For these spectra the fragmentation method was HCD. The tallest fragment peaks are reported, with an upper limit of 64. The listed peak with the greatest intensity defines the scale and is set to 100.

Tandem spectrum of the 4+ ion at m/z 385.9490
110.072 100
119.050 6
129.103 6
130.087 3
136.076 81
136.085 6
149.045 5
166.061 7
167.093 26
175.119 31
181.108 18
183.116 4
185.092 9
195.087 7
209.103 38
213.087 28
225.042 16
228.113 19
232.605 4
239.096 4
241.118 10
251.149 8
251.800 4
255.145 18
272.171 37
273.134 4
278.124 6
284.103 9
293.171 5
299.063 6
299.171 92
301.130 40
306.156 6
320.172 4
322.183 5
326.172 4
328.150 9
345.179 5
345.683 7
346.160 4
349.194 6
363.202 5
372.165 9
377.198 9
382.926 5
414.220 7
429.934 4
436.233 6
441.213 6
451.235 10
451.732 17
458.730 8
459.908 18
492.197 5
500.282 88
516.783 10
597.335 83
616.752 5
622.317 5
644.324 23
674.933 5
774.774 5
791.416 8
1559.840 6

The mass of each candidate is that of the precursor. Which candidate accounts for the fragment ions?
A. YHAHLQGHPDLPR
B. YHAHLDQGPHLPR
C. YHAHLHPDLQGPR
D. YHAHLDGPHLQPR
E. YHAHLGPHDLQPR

(A)

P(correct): 99%
Interpreted peaks: 110.072 imm H, 299.171 y5++, 500.282 y4+, 597.335 y5+, 136.076 imm Y, 301.130 b2+, 209.103 HA internal, 272.171 y2+, 175.119 y1+, 213.087 PD internal, 167.093 GH-CO internal, 255.145 y2-NH3+, 459.908 y12+++, 181.108 HA-CO internal, 451.732 y8-NH3++, 516.783 y9++, 451.235 y8-H2O++, 372.165 b3+, 185.092 PD-CO internal, 251.149 HL internal, 791.416 y7+, 414.220 y11+++, 195.087 GH internal, 436.233 HLQG internal, 273.134 a2+, 326.172 PDL internal, 346.160 HAH internal